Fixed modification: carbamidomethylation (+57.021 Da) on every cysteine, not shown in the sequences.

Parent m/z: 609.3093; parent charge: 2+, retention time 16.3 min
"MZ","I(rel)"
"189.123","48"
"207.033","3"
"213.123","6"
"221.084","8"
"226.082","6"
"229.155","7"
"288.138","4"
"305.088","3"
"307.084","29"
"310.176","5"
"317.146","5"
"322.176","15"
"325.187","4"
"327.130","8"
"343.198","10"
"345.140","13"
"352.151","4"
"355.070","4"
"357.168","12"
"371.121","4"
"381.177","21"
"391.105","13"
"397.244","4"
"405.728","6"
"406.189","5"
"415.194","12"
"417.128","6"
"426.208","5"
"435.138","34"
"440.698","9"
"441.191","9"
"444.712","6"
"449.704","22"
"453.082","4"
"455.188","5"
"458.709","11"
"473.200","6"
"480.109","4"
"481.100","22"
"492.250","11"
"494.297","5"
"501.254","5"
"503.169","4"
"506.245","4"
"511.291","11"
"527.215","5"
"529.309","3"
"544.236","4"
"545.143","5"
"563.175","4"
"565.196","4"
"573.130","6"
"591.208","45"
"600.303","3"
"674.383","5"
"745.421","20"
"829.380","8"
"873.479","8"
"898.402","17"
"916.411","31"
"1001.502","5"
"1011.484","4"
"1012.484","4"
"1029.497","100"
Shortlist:
- (+42.01)-SNTQAERSIIG (0.99)
Chemical formula: C49H84N16O20
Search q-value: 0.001
Explained peaks:
m/z 189.123: y(2)
m/z 674.383: y(6)
m/z 745.421: y(7)
m/z 873.479: y(8)
m/z 345.140: b(3)
m/z 473.200: b(4)
m/z 544.236: b(5)
m/z 829.380: b(7)
m/z 415.194: b(7)++
m/z 916.411: b(8)
m/z 458.709: b(8)++
m/z 1029.497: b(9)
m/z 226.082: b(2)-H2O
m/z 327.130: b(3)-H2O
m/z 455.188: b(4)-H2O
m/z 527.215: b(5)-NH3
m/z 406.189: b(7)-H2O++
m/z 898.402: b(8)-H2O
m/z 449.704: b(8)-H2O++
m/z 1011.484: b(9)-H2O
m/z 506.245: b(9)-H2O++
m/z 317.146: a(3)
m/z 1001.502: a(9)
m/z 600.303: precursor-H2O++
m/z 1012.484: b(9)-H2O iso1

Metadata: Sample origin: Homo sapiens. No protease step here; the peptides were measured undigested. The spectra were recorded with HCD fragmentation.